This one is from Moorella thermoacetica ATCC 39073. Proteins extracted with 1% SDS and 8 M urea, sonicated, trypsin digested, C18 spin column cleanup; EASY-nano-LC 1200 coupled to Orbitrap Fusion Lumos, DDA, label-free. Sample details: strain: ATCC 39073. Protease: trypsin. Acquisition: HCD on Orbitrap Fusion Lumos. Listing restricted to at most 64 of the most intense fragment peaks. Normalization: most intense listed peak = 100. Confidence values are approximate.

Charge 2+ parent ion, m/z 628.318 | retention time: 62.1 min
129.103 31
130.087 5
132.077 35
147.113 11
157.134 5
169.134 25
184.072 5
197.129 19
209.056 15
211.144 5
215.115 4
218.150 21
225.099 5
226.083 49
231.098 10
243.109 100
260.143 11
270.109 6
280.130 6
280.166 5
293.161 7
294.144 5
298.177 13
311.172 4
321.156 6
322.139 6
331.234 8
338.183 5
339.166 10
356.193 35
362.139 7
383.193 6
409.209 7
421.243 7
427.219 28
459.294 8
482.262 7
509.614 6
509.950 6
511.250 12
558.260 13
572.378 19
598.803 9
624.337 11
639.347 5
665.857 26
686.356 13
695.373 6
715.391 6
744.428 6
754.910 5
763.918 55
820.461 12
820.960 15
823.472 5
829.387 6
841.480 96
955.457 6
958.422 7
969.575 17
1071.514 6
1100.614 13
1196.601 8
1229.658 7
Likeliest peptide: AILEEYAGYAR 0.55
Neutral mass: 1254.621 Da
Assignments:
829.387 y7
958.422 y8 +E
1071.514 y9 +L
157.134 a2